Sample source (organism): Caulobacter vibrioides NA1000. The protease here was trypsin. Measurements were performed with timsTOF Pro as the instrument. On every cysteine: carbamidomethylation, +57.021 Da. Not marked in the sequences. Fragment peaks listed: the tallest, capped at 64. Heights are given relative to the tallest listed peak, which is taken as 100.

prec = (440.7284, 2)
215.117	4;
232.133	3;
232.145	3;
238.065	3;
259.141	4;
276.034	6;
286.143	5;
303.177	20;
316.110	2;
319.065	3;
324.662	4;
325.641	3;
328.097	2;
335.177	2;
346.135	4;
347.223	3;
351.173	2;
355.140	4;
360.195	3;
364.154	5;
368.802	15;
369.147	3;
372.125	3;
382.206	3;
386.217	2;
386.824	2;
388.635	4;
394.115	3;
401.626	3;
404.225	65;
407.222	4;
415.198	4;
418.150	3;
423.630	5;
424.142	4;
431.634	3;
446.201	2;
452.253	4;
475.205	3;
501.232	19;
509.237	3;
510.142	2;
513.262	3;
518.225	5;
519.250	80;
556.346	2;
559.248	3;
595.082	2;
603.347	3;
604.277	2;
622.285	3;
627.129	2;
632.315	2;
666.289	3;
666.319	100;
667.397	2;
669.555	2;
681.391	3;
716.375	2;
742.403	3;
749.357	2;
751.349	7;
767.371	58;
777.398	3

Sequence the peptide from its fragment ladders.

The precursor is at m/z 440.7284, its charge is 2+, and its neutral mass is 879.442 Da.

The y series is read from the C-terminus and starts from water plus a proton (19.018):
y ion 303.177: +284.159 = a gap that could be Q + R
y ion 404.225: +101.048 = T
y ion 519.250: +115.025 = D
y ion 666.319: +147.069 = F
y ion 767.371: +101.052 = T
From the last y ion to the whole peptide (MH+): 113.08 = L/I

Together the steps give LTFDT{284.159}, with each open stretch written as its mass. Any L could be I.

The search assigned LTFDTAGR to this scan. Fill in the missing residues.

284.159: AGR, 284.160 by calculation
The whole peptide comes to 879.445 Da, against 879.442 measured.

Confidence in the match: 0.99
Fragment matches:
  303.18 y3 +AGR
  404.23 y4 +T
  519.25 y5 +D
  666.32 y6 +F
  767.37 y7 +T
  215.12 y2-NH3
  386.22 y4-H2O
  324.66 y6-H2O++
  749.36 y7-H2O